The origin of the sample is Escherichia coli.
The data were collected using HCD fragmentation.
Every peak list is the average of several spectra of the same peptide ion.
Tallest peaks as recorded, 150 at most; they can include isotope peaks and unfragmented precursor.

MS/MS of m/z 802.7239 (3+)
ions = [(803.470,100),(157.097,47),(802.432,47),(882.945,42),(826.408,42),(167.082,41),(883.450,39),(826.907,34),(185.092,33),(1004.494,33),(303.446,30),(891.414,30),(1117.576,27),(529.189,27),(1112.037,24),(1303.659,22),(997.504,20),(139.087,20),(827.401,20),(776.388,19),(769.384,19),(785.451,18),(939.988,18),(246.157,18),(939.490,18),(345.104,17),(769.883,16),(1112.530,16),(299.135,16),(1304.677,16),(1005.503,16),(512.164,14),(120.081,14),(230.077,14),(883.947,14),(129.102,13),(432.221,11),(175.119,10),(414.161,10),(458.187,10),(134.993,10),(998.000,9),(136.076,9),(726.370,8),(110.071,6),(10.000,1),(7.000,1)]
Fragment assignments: a2 = 157.097, y15^2+ = 882.945, y14^2+ = 826.408, b2-H2O = 167.082, y15^2+ 13C = 883.450, y14^2+ 13C = 826.907, b2 = 185.092, y9 = 1004.494, y8 = 891.414, y10 = 1117.576, b5 = 529.189, y11 = 1303.659, y14^2+ 13C2 = 827.401, y7 = 776.388, y13^2+ = 769.384, y16^2+ 13C = 939.988, y2 = 246.157, y16^2+ = 939.490, int(NDD) = 345.104, y13^2+ 13C = 769.883, b3 = 299.135, y11 13C = 1304.677, y9 13C = 1005.503, b5-NH3 = 512.164, imm. F = 120.081, int(ND) = 230.077, y15^2+ 13C2 = 883.947, y4 = 432.221, y1 = 175.119, b4 = 414.161, int(NDDL) = 458.187
Best match: (ac)-AANDDLLNSFWLLDSEKGEAR
P(correct): 99%
Other candidates: none found
Monoisotopic mass: 2405.1499 Da; Cleavages seen: 15 of 20; Species: Escherichia coli